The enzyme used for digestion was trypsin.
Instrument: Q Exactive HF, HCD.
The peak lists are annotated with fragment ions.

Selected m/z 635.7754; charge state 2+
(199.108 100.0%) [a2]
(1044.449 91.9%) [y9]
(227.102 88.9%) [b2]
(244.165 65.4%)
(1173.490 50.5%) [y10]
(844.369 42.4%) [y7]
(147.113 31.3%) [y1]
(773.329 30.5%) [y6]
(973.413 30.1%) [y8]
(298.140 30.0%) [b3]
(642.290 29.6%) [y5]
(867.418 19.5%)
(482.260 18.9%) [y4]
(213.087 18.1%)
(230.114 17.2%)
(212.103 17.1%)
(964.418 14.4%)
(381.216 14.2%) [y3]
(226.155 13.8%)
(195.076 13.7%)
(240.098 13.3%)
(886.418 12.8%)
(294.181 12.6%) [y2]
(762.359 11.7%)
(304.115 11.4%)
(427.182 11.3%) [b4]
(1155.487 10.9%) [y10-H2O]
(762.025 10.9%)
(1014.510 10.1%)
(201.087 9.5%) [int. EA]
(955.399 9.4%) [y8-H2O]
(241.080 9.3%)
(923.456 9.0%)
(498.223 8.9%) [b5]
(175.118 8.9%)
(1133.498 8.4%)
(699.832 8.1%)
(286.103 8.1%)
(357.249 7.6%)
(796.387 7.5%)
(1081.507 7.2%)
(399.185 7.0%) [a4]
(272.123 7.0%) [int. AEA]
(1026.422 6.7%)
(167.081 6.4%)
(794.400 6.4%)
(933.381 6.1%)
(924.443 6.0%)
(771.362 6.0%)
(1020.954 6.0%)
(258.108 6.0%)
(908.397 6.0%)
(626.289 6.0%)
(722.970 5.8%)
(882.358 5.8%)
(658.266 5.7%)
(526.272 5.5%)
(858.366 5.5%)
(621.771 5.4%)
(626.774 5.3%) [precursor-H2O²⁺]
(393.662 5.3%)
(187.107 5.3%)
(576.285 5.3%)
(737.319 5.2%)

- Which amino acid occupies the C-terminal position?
  Lysine (K).

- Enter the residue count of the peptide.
  11 residues.

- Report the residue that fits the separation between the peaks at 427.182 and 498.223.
  Spacing 71.041 -> alanine (A), residue mass 71.037.

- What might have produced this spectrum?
  1. PEAEAMC[Carbamidomethyl]TSFK: confident, 99%

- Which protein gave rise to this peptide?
  Albumin (Alb, P07724), residues 142 to 152.

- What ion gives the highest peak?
  Peak m/z 199.108 -> a2: the first 2 residues (PE), charge 1+, minus CO.